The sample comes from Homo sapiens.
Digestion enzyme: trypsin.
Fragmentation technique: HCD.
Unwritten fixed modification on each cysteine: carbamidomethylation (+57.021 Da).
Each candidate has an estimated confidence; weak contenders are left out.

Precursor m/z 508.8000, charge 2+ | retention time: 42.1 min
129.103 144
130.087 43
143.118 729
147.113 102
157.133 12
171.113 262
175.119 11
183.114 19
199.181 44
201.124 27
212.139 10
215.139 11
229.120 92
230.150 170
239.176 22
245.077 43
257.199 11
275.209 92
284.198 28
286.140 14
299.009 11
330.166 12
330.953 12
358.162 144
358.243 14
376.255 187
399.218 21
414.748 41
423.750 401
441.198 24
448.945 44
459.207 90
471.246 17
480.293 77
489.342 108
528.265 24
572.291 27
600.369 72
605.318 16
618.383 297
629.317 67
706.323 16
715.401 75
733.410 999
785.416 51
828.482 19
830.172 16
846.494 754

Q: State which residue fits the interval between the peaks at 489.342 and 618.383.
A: Observed 129.041, residue mass 129.043, matched to glutamate (E).

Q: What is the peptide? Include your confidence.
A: GLIDEITKK
Certainty: high
Other possibilities: none in contention

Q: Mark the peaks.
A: y6 733.41; y7 846.49; a2 143.12; y7++ 423.75; y5 618.38; b2 171.11; y3 376.26; internal-TK 230.15; y1-H2O 129.10; internal-IDE 358.16; y4 489.34; y1 147.11; internal-ID 229.12; y2 275.21; internal-DEIT 459.21; y8++ 480.29; y6-H2O 715.40; y5-H2O 600.37; y1-NH3 130.09; internal-DE 245.08; y7-H2O++ 414.75; b3 284.20; internal-ID-CO 201.12; b5 528.27; y7-H2O 828.48; internal-LIDE 471.25; y3-H2O 358.24; internal-IT 215.14; y2-H2O 257.20; internal-TK-H2O 212.14

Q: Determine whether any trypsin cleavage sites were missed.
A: Yes; the enzyme missed 1, after K8.

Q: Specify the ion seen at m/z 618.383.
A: Ion y5 is the peak at m/z 618.383: the last 5 residues (EITKK), charge 1+.

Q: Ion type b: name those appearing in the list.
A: b2, b3 and b5.

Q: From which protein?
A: N-myc-interactor (NMI, Q13287), residues 28 to 36.